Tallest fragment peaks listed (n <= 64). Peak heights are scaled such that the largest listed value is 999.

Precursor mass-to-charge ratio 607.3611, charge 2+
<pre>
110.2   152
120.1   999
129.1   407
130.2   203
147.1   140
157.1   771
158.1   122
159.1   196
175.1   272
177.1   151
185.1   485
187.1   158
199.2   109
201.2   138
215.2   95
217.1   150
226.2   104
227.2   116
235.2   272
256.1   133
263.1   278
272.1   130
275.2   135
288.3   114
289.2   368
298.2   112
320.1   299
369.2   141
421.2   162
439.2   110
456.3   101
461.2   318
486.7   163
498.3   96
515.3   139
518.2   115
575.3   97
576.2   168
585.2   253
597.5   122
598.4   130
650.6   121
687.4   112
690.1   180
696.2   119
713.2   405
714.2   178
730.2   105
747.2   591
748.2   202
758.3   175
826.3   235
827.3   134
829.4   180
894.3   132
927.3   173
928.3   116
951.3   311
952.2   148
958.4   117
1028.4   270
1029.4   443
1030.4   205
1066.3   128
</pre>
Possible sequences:
* AIAEAALAEVKK (0.99)
Molecular formula: C54H96N14O17
Precursor mass error: -0.1 ppm
Backbone bonds with an ion: 7 of 11
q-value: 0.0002
Order taken from the database: A1-I2, L7-V10
Assignments:
<pre>
110.2   152 ?
120.1   999 ?
129.1   407 y(1)-H2O
130.2   203 ?
147.1   140 y(1)
157.1   771 a(2)
158.1   122 ?
159.1   196 ?
175.1   272 ?
177.1   151 ?
185.1   485 b(2)
187.1   158 ?
199.2   109 ?
201.2   138 ?
215.2   95 ?
217.1   150 ?
226.2   104 ?
227.2   116 ?
235.2   272 ?
256.1   133 b(3)
263.1   278 ?
272.1   130 ?
275.2   135 y(2)
288.3   114 ?
289.2   368 ?
298.2   112 ?
320.1   299 ?
369.2   141 ?
421.2   162 ?
439.2   110 ?
456.3   101 b(5)
461.2   318 ?
486.7   163 ?
498.3   96 ?
515.3   139 y(10)++
518.2   115 ?
575.3   97 ?
576.2   168 ?
585.2   253 ?
597.5   122 ?
598.4   130 precursor-H2O++
650.6   121 ?
687.4   112 y(6)
690.1   180 ?
696.2   119 ?
713.2   405 ?
714.2   178 ?
730.2   105 ?
747.2   591 ?
748.2   202 ?
758.3   175 y(7)
826.3   235 ?
827.3   134 ?
829.4   180 y(8)
894.3   132 ?
927.3   173 ?
928.3   116 ?
951.3   311 ?
952.2   148 ?
958.4   117 y(9)
1028.4   270 ?
1029.4   443 y(10)
1030.4   205 y(10) isotope
1066.3   128 ?
</pre>

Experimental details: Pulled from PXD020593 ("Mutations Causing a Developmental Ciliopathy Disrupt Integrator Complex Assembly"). The study's record names Drosophila melanogaster and Homo sapiens. Sample details: strain: S2. Enzymatic digestion was performed using trypsin. Spectrometer: Orbitrap Fusion. The fragment scans are low resolution (about ±0.5 m/z).